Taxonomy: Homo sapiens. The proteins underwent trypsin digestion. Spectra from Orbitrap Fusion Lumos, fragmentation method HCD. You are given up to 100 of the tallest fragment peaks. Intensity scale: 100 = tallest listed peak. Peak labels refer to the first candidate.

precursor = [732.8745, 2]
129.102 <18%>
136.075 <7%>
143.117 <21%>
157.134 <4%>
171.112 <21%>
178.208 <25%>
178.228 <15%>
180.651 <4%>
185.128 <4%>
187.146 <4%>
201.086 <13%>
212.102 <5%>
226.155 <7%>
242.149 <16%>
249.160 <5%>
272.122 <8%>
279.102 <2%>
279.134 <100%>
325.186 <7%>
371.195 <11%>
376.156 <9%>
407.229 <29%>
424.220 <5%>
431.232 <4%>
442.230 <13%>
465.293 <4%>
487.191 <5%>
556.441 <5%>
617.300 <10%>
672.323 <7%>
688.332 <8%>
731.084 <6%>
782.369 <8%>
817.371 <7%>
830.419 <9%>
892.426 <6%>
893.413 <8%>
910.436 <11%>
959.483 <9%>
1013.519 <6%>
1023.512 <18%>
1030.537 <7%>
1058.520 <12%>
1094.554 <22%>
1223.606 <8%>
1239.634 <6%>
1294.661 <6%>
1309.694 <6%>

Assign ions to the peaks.
y2 (279.134); y3 (407.229); y6 (782.369); y7 (910.436); y8 (1023.512); y9 (1094.554); y10 (1223.606); y11 (1294.661); b2 (171.112); b3 (242.149); b4 (371.195); b5 (442.230); b8 (830.419); b10 (1058.520); y7-H2O (892.426); y7-NH3 (893.413); b5-H2O (424.220); a2 (143.117); LA-CO internal (157.134); LA internal (185.128); AE internal (201.086); KP internal (226.155); AEA internal (272.122); M(+15.99)EV internal (376.156); Imm-Y (136.075)

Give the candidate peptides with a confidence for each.
GLAEALQM(+15.99)EVKPY (0.99)

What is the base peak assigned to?
Ion y2 is the peak at m/z 279.134: the last 2 residues (PY), charge 1+.

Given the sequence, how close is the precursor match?
The error is +1.0 ppm, given a calculated m/z of 732.8738.